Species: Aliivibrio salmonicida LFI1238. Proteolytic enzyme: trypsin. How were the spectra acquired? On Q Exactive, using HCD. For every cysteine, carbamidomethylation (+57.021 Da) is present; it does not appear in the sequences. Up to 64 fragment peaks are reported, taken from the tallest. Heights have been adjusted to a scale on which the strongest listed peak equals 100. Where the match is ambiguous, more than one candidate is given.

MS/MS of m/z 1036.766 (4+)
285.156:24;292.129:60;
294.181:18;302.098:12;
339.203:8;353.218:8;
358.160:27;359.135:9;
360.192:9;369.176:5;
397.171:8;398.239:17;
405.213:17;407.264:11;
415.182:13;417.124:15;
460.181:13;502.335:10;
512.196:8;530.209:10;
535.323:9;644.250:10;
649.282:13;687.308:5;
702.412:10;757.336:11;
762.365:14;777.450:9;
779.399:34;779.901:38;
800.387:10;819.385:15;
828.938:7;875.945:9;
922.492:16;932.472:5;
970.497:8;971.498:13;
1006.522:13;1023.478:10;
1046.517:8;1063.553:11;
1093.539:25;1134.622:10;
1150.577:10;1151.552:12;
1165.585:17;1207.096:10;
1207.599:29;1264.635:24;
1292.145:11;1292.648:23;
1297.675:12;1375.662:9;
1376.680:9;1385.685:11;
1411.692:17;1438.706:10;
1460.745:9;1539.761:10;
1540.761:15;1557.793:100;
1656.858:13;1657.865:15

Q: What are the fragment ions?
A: 285.156 internal GIN | 292.129 b2 | 294.181 y2 | 302.098 internal DEG | 358.160 internal IDE | 359.135 internal DWG | 360.192 internal VPY | 398.239 internal IGIN | 405.213 b3 | 407.264 y3 | 415.182 internal DEIG | 417.124 internal DEGD | 460.181 internal TDWG | 535.323 y4 | 649.282 b5 | 762.365 b6 | 777.450 y6 | 779.399 y12++ | 779.901 y12++ isotope | 819.385 b7 | 828.938 y13++ | 932.472 b8 | 971.498 y16++ | 1006.522 y8 | 1046.517 b9 | 1093.539 y18++ | 1134.622 y9 | 1207.096 y20++ | 1292.145 y22++ | 1292.648 y22++ isotope | 1297.675 y10 | 1375.662 b12 | 1376.680 y23-NH3++ | 1460.745 y11 | 1540.761 y12-NH3 | 1557.793 y12 | 1656.858 y13 | 1657.865 y13 isotope

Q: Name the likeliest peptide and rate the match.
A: YQIDEIGINITDWGINLDEGDIVPYYKNDEIQLFK (confident, 99%)

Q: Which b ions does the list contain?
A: b2, b3, b5, b6, b7, b8, b9 and b12.